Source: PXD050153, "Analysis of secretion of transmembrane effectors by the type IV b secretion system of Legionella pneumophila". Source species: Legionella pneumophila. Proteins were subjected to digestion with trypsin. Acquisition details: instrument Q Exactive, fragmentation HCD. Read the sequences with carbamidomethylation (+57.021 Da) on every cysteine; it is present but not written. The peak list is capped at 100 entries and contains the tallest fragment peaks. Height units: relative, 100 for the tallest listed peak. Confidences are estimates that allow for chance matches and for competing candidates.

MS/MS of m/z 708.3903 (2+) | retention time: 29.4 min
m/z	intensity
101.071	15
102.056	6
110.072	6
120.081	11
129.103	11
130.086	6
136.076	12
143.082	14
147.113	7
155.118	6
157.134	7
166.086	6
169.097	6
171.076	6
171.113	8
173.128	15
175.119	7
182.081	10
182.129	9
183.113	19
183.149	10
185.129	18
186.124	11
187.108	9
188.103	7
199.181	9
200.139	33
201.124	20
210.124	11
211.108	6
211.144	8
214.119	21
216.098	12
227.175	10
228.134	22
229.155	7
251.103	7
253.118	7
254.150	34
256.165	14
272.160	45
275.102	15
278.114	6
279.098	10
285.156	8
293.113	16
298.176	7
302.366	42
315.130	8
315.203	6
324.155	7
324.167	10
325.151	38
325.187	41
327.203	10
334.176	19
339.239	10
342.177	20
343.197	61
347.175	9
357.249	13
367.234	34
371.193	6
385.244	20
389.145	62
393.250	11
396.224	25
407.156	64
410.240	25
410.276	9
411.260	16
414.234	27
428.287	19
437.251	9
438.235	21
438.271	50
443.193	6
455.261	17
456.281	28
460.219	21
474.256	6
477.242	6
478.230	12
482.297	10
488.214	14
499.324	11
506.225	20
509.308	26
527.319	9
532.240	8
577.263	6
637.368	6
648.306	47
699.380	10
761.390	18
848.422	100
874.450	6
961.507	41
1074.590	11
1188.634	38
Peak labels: 101.071: a1, 175.119: y1, 200.139: a2, 210.124: b2-H2O, 211.108: b2-NH3, 216.098: internal GTG, 228.134: b2, 285.156: internal IGN, 324.167: b3-H2O, 325.151: b3-NH3, 327.203: internal VNL, 342.177: b3, 437.251: b4-H2O, 438.235: b4-NH3, 455.261: b4, 460.219: y5-NH3, 477.242: y5, 637.368: b6-H2O, 648.306: y7, 699.380: p-H2O++, 761.390: y8, 848.422: y9, 961.507: y10, 1074.590: y11, 1188.634: y12
Possible peptides:
  QVNLISIGNGTGSR 0.90
PTMs: none; Calculated monoisotopic mass: 1414.7528 Da; Mass error: +9.3 ppm; Matched intensity: 31%; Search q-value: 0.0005; Precursor neutral mass: 1414.766 Da; Termini: one end was not made by the enzyme; Stretches of unproven order: Q1-V2, G8-N9, G10-S13